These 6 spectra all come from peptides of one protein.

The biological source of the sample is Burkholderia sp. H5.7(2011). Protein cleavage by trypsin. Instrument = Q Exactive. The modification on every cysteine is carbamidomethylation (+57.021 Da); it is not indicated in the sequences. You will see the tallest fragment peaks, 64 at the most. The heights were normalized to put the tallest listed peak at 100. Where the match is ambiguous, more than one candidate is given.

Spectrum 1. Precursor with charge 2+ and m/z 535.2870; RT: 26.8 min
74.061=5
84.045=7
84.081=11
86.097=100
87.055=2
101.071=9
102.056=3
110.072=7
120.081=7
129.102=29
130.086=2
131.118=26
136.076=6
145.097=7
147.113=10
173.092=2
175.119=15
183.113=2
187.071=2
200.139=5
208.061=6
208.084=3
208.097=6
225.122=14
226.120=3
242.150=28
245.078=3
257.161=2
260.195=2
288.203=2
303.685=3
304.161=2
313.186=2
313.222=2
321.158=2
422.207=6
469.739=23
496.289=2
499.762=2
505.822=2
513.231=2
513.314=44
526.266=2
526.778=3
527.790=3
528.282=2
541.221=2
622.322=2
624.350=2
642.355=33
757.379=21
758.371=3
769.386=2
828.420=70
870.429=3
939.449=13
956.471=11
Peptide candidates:
  IQADEPQLR [0.99]
What each peak is:
175.119  y1
288.203  y2
513.314  y4
257.161  y4^2+
642.355  y5
757.379  y6
828.420  y7
956.471  y8
242.150  b2
313.186  b3
496.289  y4-17
624.350  y5-18
939.449  y8-17
469.739  y8-18^2+
225.122  b2-17
187.071  AD internal
226.120  PQ internal
245.078  DE internal
84.045  imm E-18
86.097  imm L/I
101.071  imm Q
102.056  imm E

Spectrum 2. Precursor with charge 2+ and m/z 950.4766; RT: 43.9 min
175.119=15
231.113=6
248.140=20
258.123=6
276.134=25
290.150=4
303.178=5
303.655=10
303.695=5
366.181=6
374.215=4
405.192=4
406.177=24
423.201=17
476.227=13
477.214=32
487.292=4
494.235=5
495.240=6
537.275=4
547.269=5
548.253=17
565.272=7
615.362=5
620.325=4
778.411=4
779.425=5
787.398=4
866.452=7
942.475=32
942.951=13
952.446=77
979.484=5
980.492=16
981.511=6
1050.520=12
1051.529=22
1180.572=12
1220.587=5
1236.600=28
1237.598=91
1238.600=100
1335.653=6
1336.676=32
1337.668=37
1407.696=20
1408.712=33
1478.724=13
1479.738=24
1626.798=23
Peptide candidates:
  QFFAAVGEANSYGALAQR [0.99]
What each peak is:
175.119  y1
303.178  y2
374.215  y3
487.292  y4
615.362  y6
778.411  y7
979.484  y9
1050.520  y10
1236.600  y12
1335.653  y13
276.134  b2
423.201  b3
494.235  b4
565.272  b5
258.123  b2-18
405.192  b3-18
406.177  b3-17
476.227  b4-18
477.214  b4-17
547.269  b5-18
548.253  b5-17
248.140  a2
537.275  a5
290.150  FAA internal
366.181  FFA internal

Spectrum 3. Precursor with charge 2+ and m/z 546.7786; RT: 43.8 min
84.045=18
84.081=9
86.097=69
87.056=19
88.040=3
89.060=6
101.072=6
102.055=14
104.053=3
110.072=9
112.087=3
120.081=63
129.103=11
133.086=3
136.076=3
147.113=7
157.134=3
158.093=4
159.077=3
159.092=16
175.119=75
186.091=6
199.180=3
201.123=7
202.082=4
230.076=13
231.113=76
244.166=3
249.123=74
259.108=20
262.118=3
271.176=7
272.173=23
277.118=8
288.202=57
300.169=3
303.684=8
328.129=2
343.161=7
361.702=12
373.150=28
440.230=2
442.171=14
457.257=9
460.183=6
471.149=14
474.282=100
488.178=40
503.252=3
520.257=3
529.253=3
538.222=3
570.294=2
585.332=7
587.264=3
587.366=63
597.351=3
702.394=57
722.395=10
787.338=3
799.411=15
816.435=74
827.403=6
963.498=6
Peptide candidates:
  EFNDLWIR [0.99]
What each peak is:
175.119  y1
288.202  y2
474.282  y3
587.366  y4
702.394  y5
816.435  y6
963.498  y7
277.118  b2
158.093  y1-17
271.176  y2-17
457.257  y3-17
799.411  y6-17
259.108  b2-18
373.150  b3-18
488.178  b4-18
787.338  b6-18
102.055  a1
249.123  a2
202.082  ND-28 internal
230.076  ND internal
262.118  FN internal
300.169  LW internal
343.161  NDL internal
84.045  imm E-18
86.097  imm L/I
87.056  imm N
88.040  imm D
112.087  imm R-17
120.081  imm F
159.092  imm W

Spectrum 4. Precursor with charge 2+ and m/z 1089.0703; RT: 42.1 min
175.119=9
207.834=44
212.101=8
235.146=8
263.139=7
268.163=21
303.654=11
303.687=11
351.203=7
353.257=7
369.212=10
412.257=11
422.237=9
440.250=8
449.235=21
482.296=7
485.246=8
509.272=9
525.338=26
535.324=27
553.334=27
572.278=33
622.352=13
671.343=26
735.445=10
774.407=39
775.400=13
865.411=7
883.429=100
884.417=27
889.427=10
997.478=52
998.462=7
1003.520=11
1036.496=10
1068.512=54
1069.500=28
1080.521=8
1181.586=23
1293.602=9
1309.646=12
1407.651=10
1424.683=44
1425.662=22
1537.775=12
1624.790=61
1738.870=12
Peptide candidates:
  ATGPLLSIDQIANPDVSSNHK [0.99]
What each peak is:
485.246  y4
572.278  y5
671.343  y6
883.429  y8
997.478  y9
1068.512  y10
1181.586  y11
1309.646  y12
1424.683  y13
1537.775  y14
1624.790  y15
440.250  b5
553.334  b6
865.411  y8-18
1407.651  y13-17
212.101  b3-18
422.237  b5-18
535.324  b6-18
622.352  b7-18
735.445  b8-18
412.257  a5
525.338  a6
268.163  GPL internal
369.212  TGPL internal

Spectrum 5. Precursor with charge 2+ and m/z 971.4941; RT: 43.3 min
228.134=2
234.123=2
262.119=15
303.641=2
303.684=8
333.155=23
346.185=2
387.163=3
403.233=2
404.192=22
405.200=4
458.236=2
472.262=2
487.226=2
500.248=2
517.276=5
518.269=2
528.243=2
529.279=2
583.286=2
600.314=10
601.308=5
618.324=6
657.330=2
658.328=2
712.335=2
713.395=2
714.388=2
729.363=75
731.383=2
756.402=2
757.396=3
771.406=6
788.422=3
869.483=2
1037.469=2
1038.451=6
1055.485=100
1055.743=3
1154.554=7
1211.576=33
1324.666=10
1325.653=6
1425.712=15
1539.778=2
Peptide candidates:
  NFAAITLGVPGGDPNTAGNR [0.99]
What each peak is:
346.185  y3
518.269  y5
729.363  y7
1055.485  y11
528.243  y11^2+
1154.554  y12
1211.576  y13
1324.666  y14
1425.712  y15
262.119  b2
333.155  b3
404.192  b4
517.276  b5
618.324  b6
788.422  b8
712.335  y7-17
1037.469  y11-18
1038.451  y11-17
387.163  b4-17
500.248  b5-17
600.314  b6-18
713.395  b7-18
714.388  b7-17
771.406  b8-17
869.483  b9-18
234.123  a2
403.233  FAAI internal

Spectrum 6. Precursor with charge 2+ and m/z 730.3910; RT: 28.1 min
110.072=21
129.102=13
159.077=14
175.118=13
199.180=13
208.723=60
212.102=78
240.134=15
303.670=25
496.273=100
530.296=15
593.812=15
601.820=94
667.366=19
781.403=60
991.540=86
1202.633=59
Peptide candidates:
  ASVPNPINHQQVR [0.99]
What each peak is:
175.118  y1
667.366  y5
781.403  y6
991.540  y8
496.273  y8^2+
1202.633  y10
601.820  y10^2+
159.077  b2
240.134  b3-18
212.102  PN internal
110.072  imm H

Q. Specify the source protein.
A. Uncharacterized protein (C5615_17885, A0A2S8IQJ2, Burkholderia cepacia).

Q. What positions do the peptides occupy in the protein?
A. QFFAAVGEANSYGALAQR (164-181), IQADEPQLR (220-228), NFAAITLGVPGGDPNTAGNR (332-351), EFNDLWIR (352-359), ASVPNPINHQQVR (379-391), ATGPLLSIDQIANPDVSSNHK (486-506).

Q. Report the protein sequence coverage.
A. In residues: 89 of 599, or 15%.